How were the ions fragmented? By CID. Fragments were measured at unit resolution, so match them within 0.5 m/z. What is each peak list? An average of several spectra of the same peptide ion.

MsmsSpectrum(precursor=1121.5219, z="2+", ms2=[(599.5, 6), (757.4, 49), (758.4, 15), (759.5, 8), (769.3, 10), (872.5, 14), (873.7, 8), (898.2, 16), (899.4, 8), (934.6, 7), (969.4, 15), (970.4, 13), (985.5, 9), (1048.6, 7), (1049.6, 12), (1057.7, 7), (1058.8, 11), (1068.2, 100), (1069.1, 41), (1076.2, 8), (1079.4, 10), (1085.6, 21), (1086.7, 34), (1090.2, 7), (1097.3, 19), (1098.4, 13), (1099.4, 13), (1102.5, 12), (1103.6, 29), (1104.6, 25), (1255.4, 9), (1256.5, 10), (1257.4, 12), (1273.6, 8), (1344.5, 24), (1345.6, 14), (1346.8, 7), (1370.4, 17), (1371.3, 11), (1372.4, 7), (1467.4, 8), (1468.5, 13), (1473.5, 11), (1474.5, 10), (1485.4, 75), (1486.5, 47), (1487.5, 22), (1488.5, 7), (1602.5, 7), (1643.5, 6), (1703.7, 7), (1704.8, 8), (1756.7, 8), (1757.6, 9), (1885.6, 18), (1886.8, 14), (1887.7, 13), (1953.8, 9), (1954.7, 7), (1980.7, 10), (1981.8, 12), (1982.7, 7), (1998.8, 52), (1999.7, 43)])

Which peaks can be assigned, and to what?
599.5 y5, 757.4 y7 +GT, 872.5 y8 +D, 985.5 y9 +I, 1273.6 y11 +QC(cam), 1344.5 y12 +A, 1473.5 y13 +E, 1602.5 y14 +E, 1703.7 y15 +T, 1953.8 y17 +SY, 1057.7 y18++ +C(cam), 769.3 b6, 898.2 b7 +E, 969.4 b8 +A, 1097.3 b9 +Q, 1257.4 b10 +C(cam), 1370.4 b11 +I, 1485.4 b12 +D, 1643.5 b14 +GT, 1756.7 b15 +I, 1885.6 b16 +E, 1998.8 b17 +I, 1255.4 y11-H2O, 1256.5 y11-NH3, 1079.4 b9-H2O, 1467.4 b12-H2O, 1468.5 b12-NH3, 1980.7 b17-H2O, 758.4 y7 isotope, 1098.4 b9 isotope, 1345.6 y12 isotope, 1371.3 b11 isotope, 1474.5 y13 isotope, 1486.5 b12 isotope, 1704.8 y15 isotope, 1757.6 b15 isotope, 1954.7 y17 isotope, 1999.7 b17 isotope

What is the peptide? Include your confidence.
KC(cam)SYTEEAQC(cam)IDGTIEIPK, very strong, 99%

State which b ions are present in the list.
b6, b7, b8, b9, b10, b11, b12, b14, b15, b16 and b17.

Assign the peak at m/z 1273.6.
The peak at m/z 1273.6 belongs to y11, i.e. the last 11 residues (QCIDGTIEIPK), charge 1+.

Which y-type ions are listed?
y5, y7, y8, y9, y11, y12, y13, y14, y15, y17 and y18.